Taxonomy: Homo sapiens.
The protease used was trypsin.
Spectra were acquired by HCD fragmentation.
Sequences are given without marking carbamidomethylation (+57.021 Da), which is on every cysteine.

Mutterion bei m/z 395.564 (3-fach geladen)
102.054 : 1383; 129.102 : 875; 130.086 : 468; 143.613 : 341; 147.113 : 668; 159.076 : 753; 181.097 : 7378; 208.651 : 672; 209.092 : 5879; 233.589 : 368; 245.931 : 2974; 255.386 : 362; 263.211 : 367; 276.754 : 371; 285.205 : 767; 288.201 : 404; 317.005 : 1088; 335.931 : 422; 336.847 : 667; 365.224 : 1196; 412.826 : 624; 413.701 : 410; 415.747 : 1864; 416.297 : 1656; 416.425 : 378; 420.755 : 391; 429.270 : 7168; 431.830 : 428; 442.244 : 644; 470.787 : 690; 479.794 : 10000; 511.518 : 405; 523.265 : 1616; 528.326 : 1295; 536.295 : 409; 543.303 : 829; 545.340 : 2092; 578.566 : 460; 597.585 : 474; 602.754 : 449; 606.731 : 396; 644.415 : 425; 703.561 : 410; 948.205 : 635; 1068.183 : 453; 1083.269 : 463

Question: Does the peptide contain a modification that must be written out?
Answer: No, none to report.

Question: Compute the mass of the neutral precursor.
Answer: From (m/z − 1.00728) × 3 we get 1183.670 Da.

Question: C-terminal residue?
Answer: K, that is, lysine.

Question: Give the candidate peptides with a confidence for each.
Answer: {"EPTGRVEIRK": "very high, 99%"}

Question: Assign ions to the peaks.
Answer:
102.054  a(1)
129.102  y(1)-H2O
130.086  y(1)-NH3
147.113  y(1)
159.076  internal TG
208.651  y(3) 2+
209.092  b(2)-H2O
285.205  y(2)-H2O
416.297  y(3)
420.755  y(7)-NH3 2+
429.270  y(7) 2+
470.787  y(8)-H2O 2+
479.794  y(8) 2+
523.265  b(5)-H2O
528.326  y(9) 2+
545.340  y(4)
644.415  y(5)

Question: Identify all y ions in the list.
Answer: y1, y3, y4, y5, y7, y8 and y9.

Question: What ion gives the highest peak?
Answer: The peak at m/z 479.794 belongs to y(8) 2+, i.e. the last 8 residues (TGRVEIRK), charge 2+.